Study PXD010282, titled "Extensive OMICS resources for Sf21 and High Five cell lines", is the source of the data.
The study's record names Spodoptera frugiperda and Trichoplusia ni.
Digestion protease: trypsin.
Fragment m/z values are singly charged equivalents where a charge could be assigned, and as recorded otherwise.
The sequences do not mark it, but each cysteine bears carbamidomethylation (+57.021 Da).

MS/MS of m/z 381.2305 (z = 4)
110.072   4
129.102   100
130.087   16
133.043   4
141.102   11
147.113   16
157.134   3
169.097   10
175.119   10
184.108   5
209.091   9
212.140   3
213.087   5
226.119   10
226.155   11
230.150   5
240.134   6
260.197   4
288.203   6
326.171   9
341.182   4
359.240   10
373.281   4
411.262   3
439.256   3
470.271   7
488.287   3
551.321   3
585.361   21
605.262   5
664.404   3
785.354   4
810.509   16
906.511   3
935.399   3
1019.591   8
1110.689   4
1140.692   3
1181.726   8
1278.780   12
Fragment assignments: y1 = 147.113; y2 = 260.197; y3 = 373.281; y5 = 585.361; y7 = 810.509; y10 = 1110.689; y11 = 1181.726; y12 = 1278.780; b3 = 341.182; y1-H2O = 129.102; y1-NH3 = 130.087; b2-H2O = 226.119; internal-PAA = 240.134; internal-PDL = 326.171; internal-PDLI = 439.256; internal-PKPDL = 551.321; internal-PKPDLI = 664.404
Putative peptide: DKPAATKPKPDLIK
Certainty: 99%
Could also be: -
Modifications: none | Elemental formula: C69H120N18O20 | Calculated mass: 1520.8926 Da | Error: +0.2 ppm | Intensity explained: 64% | From protein: Coronin (LOC118270966, A0A9R0ELY1) | Protein positions: 1201-1214 | Precursor neutral mass: 1520.893 Da | Residues the ladder does not order: D1-K2, A5-K7, P8-K9, P10-D11